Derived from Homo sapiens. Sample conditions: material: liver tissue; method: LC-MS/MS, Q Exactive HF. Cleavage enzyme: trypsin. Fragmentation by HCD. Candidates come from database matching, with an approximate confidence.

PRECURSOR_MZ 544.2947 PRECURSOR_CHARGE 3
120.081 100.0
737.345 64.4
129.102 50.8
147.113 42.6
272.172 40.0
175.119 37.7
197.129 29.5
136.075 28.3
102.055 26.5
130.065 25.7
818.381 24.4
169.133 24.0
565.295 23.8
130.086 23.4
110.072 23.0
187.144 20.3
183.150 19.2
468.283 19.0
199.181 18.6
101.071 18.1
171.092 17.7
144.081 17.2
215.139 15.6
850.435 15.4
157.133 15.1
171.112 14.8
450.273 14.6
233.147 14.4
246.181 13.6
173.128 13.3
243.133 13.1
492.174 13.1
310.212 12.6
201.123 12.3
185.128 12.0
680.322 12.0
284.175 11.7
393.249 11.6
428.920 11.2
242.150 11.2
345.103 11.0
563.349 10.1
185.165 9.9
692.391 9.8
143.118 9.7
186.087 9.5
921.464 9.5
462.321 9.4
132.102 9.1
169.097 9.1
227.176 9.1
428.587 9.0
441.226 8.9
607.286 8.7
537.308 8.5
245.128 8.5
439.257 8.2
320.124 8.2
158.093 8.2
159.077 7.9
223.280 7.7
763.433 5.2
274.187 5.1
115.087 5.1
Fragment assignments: y1 147.113, y2 246.181, y3 393.249, y3++ 197.129, y5 565.295, y6 680.322, y7 737.345, y8 850.435, y9 921.464, b2 171.112, b5 468.283, y1-H2O 129.102, y1-NH3 130.086, b5-H2O 450.273, b6-H2O 563.349, b7-H2O 692.391, b8-H2O 763.433, a2 143.118, internal ALG 242.150, internal PVL 310.212, internal GDF 320.124, internal GDGD 345.103, internal PVLQ(+0.98) 439.257, F immonium 120.081
ID: LGTPVLQ(+0.98)ALGDGDFVK [very high]
Mods: deamidation on Q7
Theoretical neutral mass: 1629.8614 Da
Error: +0.5 ppm
Backbone bonds with an ion: 10 of 15
Protein match: Phosphoenolpyruvate carboxykinase [GTP], mitochondrial (PCK2, Q16822)
Neutral mass: 1629.862 Da
Order not fixed by the main ion series: L1-G2, T3-V5, L6-Q7, G12-D13